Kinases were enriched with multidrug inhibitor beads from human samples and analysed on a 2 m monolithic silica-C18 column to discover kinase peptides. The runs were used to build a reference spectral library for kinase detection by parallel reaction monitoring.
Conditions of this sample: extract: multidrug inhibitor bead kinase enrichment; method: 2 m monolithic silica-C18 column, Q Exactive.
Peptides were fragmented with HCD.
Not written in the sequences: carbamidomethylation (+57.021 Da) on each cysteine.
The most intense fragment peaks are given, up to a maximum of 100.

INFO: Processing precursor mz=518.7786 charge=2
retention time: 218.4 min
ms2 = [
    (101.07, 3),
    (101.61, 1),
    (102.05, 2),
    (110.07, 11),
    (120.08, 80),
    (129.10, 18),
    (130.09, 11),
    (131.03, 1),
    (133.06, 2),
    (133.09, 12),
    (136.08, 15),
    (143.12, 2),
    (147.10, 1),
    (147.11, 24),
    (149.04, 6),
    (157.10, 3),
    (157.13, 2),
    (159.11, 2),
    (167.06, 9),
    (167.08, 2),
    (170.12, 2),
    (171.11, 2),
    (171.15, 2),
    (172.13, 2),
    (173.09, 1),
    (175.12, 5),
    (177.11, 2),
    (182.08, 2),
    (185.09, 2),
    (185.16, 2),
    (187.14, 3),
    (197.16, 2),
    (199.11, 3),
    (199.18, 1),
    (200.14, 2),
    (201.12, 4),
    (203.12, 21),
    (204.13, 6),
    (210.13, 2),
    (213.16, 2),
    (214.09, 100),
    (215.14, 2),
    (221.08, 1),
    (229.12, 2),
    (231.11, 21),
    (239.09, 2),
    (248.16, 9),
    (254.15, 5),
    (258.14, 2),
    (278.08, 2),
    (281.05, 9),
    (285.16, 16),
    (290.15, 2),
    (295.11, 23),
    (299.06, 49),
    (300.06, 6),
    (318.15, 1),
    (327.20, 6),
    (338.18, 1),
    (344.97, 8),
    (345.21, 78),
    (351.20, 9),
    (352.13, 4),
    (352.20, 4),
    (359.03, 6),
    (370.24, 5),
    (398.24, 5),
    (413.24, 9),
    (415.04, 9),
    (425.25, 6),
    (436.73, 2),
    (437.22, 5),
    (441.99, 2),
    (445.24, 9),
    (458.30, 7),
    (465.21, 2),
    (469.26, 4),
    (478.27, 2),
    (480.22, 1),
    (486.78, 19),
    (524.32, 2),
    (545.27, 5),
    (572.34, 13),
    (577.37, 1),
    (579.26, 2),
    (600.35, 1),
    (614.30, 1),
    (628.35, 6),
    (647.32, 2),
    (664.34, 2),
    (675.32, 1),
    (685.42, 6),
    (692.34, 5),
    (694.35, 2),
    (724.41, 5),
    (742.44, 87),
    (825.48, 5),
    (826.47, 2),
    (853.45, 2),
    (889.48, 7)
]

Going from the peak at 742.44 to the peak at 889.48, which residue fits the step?
Peak-to-peak difference 147.04; matches methionine (M) with oxidation, residue mass 147.04.

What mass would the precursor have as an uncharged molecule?
Taking the proton mass 1.00728 off the m/z and then multiplying by 2 gives 1035.543 Da.

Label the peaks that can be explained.
147.11 (y1 +K); 248.16 (y2 +T); 345.21 (y3 +P); 458.30 (y4 +I); 572.34 (y5 +N); 685.42 (y6 +I); 742.44 (y7 +G); 889.48 (y8 +M(+15.99)); 445.24 (y8++); 295.11 (b2 +FM(+15.99)); 352.13 (b3 +G); 579.26 (b5 +IN); 692.34 (b6 +I); 129.10 (y1-H2O); 130.09 (y1-NH3); 327.20 (y3-H2O); 825.48 (y8-CH4SO); 413.24 (y8-CH4SO++); 436.73 (y8-NH3++); 231.11 (b2-CH4SO); 628.35 (b6-CH4SO); 675.32 (b6-NH3); 664.34 (a6); 486.78 (parent-CH4SO++); 143.12 (internal GI-CO); 171.11 (internal GI); 199.11 (internal PT); 285.16 (internal GIN); 318.15 (internal M(+15.99)GI); 398.24 (internal GINI); 120.08 (imm F)

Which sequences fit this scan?
1. FM(+15.99)GINIPTK	0.99

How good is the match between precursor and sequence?
The calculated m/z equals 518.7784; accordingly, the error equals +0.3 ppm.